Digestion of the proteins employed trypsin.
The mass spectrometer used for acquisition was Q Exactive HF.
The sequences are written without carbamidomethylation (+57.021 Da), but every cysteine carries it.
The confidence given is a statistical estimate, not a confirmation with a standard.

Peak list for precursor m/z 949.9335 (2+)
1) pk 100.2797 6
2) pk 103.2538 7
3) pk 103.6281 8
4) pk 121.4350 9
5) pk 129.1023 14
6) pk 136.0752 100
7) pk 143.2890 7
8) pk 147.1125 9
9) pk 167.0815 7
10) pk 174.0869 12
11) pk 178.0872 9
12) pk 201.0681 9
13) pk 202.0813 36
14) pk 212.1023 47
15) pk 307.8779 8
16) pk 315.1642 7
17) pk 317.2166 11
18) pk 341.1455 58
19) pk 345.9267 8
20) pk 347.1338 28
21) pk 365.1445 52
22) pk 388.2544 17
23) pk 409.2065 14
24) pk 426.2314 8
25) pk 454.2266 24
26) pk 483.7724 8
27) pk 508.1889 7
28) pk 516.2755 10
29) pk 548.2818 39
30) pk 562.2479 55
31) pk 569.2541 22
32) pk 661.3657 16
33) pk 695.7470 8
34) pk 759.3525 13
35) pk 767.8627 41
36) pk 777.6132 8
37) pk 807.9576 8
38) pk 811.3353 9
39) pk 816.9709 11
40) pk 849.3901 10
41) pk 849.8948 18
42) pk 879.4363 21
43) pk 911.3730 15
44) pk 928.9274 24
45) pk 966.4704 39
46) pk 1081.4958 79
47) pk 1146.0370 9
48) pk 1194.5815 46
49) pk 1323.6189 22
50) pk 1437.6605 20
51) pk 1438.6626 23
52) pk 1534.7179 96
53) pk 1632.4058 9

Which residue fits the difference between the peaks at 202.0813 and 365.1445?
Peak-to-peak difference 163.0632; matches tyrosine (Y), residue mass 163.0633.

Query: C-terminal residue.
Lysine (K)

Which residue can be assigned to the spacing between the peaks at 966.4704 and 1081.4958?
Gap 115.0254: aspartate (D), residue mass 115.0269.

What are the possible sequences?
1. NSYPNEIDSSMICAGLK (confident, 99%)

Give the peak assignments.
* 129.1023 = y1-H2O
* 136.0752 = imm(Y)
* 147.1125 = y1
* 174.0869 = a2
* 202.0813 = b2
* 212.1023 = internal PN
* 317.2166 = y3
* 341.1455 = internal PNE
* 347.1338 = b3-H2O
* 365.1445 = b3
* 388.2544 = y4
* 454.2266 = internal PNEI
* 548.2818 = y5
* 569.2541 = internal PNEID
* 661.3657 = y6
* 759.3525 = y14-NH3++
* 767.8627 = y14++
* 849.3901 = y15++
* 849.8948 = y15++ M+1
* 879.4363 = y8
* 966.4704 = y9
* 1081.4958 = y10
* 1194.5815 = y11
* 1323.6189 = y12
* 1437.6605 = y13
* 1438.6626 = y13 M+1
* 1534.7179 = y14

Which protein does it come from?
Anionic trypsin-1-like (LOC116304396, A0A6P8IUY3, Actinia tenebrosa), residues 59 to 75.

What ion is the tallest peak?
The ion at m/z 136.0752 is imm(Y), corresponding to the immonium ion of tyrosine.

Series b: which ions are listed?
b2 and b3.